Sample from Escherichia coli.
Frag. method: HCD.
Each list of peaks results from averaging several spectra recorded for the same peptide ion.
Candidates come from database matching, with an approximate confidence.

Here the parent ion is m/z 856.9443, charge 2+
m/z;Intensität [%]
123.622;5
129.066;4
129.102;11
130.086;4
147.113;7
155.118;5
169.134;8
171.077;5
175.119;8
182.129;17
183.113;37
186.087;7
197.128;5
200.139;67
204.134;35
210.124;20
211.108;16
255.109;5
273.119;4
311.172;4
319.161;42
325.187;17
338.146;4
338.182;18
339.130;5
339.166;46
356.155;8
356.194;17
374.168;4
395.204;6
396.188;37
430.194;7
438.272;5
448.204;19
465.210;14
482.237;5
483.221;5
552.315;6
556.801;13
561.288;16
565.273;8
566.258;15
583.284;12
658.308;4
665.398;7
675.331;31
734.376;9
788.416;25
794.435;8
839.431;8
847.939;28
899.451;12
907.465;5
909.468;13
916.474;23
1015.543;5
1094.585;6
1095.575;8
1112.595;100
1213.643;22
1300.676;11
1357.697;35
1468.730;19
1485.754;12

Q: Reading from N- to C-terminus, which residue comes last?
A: Lysine, i.e. K.

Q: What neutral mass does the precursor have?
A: 1711.874 Da, obtained as 2 × (m/z − 1.00728).

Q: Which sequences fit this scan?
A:
1. QVQGSTPVQLNLEN(+0.98)GK: firm, 99%

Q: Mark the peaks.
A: {"129.102": "y1-H2O", "130.086": "y1-NH3", "147.113": "y1", "169.134": "internal PV-CO", "186.087": "internal QG", "197.128": "internal PV", "200.139": "a2", "204.134": "y2", "210.124": "b2-H2O", "211.108": "b2-NH3", "255.109": "internal QGS-H2O", "273.119": "internal QGS", "319.161": "y3", "325.187": "internal PVQ", "338.182": "b3-H2O", "339.166": "b3-NH3", "356.194": "b3", "374.168": "internal QGST", "395.204": "b4-H2O", "396.188": "b4-NH3", "430.194": "y4-H2O", "438.272": "internal PVQL", "448.204": "y4", "482.237": "b5-H2O", "483.221": "b5-NH3", "552.315": "internal PVQLN", "556.801": "y10^2", "561.288": "y5", "583.284": "b6-H2O", "658.308": "y6-NH3", "665.398": "internal PVQLNL", "675.331": "y6", "734.376": "y14-H2O^2", "788.416": "y7", "847.939": "precursor-H2O^2", "899.451": "y8-NH3", "907.465": "b9-H2O", "916.474": "y8", "1015.543": "y9", "1094.585": "y10-H2O", "1095.575": "y10-NH3", "1112.595": "y10", "1213.643": "y11", "1300.676": "y12", "1357.697": "y13", "1468.730": "y14-NH3", "1485.754": "y14"}

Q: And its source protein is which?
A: Multidrug resistance protein MdtE (mdtE, P37636), residues 233 to 248.